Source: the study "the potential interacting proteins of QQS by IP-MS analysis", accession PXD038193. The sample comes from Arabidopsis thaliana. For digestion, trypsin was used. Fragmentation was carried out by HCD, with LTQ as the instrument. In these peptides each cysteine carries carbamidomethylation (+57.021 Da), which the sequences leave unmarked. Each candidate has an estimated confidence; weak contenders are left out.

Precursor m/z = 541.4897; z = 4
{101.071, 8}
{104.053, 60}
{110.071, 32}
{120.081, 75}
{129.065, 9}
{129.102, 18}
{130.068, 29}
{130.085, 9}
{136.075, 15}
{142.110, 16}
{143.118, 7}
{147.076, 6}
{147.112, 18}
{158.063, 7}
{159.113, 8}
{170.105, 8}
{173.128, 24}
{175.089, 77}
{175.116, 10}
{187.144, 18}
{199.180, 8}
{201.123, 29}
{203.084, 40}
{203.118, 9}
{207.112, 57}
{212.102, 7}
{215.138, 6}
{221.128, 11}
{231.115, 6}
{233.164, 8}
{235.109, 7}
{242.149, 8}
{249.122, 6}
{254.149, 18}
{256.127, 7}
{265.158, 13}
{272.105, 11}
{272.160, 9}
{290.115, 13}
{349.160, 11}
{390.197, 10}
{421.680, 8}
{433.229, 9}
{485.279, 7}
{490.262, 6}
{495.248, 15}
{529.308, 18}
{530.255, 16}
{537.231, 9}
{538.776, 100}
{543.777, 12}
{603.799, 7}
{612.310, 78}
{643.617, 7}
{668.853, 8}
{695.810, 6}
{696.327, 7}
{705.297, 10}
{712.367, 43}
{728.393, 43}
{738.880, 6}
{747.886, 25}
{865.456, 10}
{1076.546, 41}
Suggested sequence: none found
Precursor neutral mass: 2161.930 Da